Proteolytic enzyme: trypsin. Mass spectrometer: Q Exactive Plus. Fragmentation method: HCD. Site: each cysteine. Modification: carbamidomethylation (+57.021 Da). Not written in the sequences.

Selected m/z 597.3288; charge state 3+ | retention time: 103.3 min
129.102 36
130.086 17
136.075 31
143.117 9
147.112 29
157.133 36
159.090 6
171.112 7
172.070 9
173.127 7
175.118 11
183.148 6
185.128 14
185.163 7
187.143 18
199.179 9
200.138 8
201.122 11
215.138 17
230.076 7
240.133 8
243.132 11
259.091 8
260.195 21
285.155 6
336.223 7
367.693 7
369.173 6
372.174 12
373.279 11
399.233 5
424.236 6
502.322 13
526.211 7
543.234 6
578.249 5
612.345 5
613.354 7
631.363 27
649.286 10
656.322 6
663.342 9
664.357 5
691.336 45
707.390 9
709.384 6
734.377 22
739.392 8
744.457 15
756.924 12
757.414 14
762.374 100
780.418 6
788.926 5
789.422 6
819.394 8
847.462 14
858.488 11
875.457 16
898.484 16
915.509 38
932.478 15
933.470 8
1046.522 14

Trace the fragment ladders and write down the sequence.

The precursor has m/z 597.3288 and charge 3+, which gives a neutral mass of 1788.965 Da.

y series, C-terminal residue first, counted from water plus a proton (19.018):
y1 147.112: +128.094 = K
y2 260.195: +113.083 = L/I
y3 373.279: +113.084 = L/I
y4 502.322: +129.043 = E
y5 631.363: +129.041 = E
y7 858.488: +227.125 = tentatively A + R, or L/I + N, or Q + V, order unknown
y8 915.509: +57.021 = G
Subtract the last y ion from the whole peptide (MH+): 874.46 = a stretch of undetermined residues

b ions: N-terminus first, starting mass one proton (1.007):
b2 243.132: +242.125 = tentatively E + L/I, or K + N, order unknown
b3 399.233: +156.101 = R
b5 691.336: +292.103 = tentatively E + Y, order unknown
b6 762.374: +71.038 = A
b7 875.457: +113.083 = L/I
b8 932.478: +57.021 = G
b9 1046.522: +114.044 = N

The complement of y 631.363 lies 113.09 from b 1046.522: L/I

These singly charged ions give only part of the sequence: [242.125]R[292.103]ALGNLEELLK. Read L as L or I.

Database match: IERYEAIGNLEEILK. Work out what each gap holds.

242.125 Da is IE, whose residues add up to 242.127.
292.103 Da is YE, whose residues add up to 292.106.
Whole peptide: calculated 1788.962 Da, measured 1788.965.

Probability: 99%
Explained peaks:
147.112 → y1
260.195 → y2
373.279 → y3
187.143 → y3^2
502.322 → y4
631.363 → y5
858.488 → y7
915.509 → y8
243.132 → b2
399.233 → b3
691.336 → b5
762.374 → b6
875.457 → b7
932.478 → b8
1046.522 → b9
129.102 → y1-H2O
130.086 → y1-NH3
613.354 → y5-H2O
898.484 → y8-NH3
215.138 → a2
663.342 → a5
734.377 → a6
847.462 → a7
143.117 → int IG-CO
157.133 → int AI-CO
171.112 → int IG
172.070 → int GN
185.128 → int AI
259.091 → int EE
285.155 → int IGN
372.174 → int LEE
136.075 → imm. Y